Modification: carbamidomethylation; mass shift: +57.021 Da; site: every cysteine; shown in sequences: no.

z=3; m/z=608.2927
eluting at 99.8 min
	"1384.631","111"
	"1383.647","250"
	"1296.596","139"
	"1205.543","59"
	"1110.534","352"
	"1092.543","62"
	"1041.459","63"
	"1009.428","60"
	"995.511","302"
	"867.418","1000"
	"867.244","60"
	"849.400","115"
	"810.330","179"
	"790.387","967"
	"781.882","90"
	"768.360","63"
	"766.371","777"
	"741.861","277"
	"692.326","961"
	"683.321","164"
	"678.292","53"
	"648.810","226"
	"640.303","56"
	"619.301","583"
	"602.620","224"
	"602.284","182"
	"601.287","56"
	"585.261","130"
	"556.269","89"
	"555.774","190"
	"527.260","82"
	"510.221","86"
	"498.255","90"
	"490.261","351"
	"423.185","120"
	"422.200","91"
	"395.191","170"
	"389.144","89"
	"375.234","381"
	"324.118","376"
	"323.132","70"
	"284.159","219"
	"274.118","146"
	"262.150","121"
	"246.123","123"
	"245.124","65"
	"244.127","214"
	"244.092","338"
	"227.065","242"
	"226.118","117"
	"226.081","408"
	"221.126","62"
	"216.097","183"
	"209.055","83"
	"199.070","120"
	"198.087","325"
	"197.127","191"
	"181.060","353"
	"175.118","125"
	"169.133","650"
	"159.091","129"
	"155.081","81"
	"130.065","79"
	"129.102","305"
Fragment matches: 175.118 = y1 | 262.150 = y2 | 375.234 = y3 | 490.261 = y4 | 619.301 = y5 | 766.371 = y6 | 867.418 = y7 | 995.511 = y8 | 498.255 = y8++ | 1110.534 = y9 | 555.774 = y9++ | 648.810 = y10++ | 1383.647 = y11 | 692.326 = y11++ | 741.861 = y12++ | 790.387 = y13++ | 527.260 = y13+++ | 244.092 = b2 | 245.124 = y2-NH3 | 601.287 = y5-H2O | 849.400 = y7-H2O | 640.303 = y10-NH3++ | 683.321 = y11-H2O++ | 781.882 = y13-NH3++ | 226.081 = b2-H2O | 227.065 = b2-NH3 | 323.132 = b3-H2O | 324.118 = b3-NH3 | 422.200 = b4-H2O | 423.185 = b4-NH3 | 510.221 = b5-NH3 | 810.330 = b7-H2O | 216.097 = a2 | 602.284 = parent-H2O+++ | 602.620 = parent-NH3+++ | 169.133 = int. PV-CO | 197.127 = int. PV | 244.127 = int. DK | 246.123 = int. SW-CO | 274.118 = int. SW | 284.159 = int. PVS | 389.144 = int. SWD | 585.261 = int. PVSWD | 159.091 = imm W
Interpretation: QDPVSWDKTFEDISR
Certainty: 99%
Next best: none close
Formula: C80H119N21O28
Cleavages seen: 13 of 14
Residues whose order the peaks leave open: Q1-D2

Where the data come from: The sample: strain: C57BL/6J; material: feces; treatment: 20% casein protein diet. Digestion enzyme: trypsin. The mass spectrometer used was Q Exactive HF, with HCD as the fragmentation method.